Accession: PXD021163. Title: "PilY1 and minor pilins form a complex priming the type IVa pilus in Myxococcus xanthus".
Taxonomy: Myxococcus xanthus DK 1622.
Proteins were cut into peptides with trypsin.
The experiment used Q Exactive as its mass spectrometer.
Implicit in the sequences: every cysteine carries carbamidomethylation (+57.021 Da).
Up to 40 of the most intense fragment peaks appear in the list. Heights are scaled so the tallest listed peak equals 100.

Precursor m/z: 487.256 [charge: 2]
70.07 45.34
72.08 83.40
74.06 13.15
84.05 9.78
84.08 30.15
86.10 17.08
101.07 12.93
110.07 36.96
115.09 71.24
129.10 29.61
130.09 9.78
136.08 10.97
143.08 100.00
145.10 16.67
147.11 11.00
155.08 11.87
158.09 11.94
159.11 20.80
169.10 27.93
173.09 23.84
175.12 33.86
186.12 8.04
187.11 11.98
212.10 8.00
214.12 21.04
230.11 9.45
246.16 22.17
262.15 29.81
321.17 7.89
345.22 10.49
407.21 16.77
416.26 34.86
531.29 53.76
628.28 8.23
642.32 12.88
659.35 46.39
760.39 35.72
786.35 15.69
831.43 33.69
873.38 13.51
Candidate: AAATQDAVAR
Conf.: 0.99
PTMs: none; Calculated monoisotopic mass: 972.4989 Da; Bond coverage: 8 of 9; Source protein: Uncharacterized protein (MXAN_0193, Q1DFU8); Location: 263-272; Species: Myxococcus xanthus; Precursor neutral mass: 972.497 Da; Order taken from the database: none
Identified fragments:
143.08 b2
72.08 Imm-V
115.09 a2
531.29 y5
659.35 y6
760.39 y7
416.26 y4
175.12 y1
831.43 y8
173.09 internal AT
246.16 y2
214.12 b3
407.21 y8-H2O 2+
145.10 internal AT-CO
74.06 Imm-T
101.07 Imm-Q
642.32 y6-NH3
158.09 y1-NH3
155.08 internal AT-H2O
345.22 y3
84.05 Imm-Q-NH3
230.11 internal TQ
186.12 a3
212.10 internal TQ-H2O
321.17 y6-H2O 2+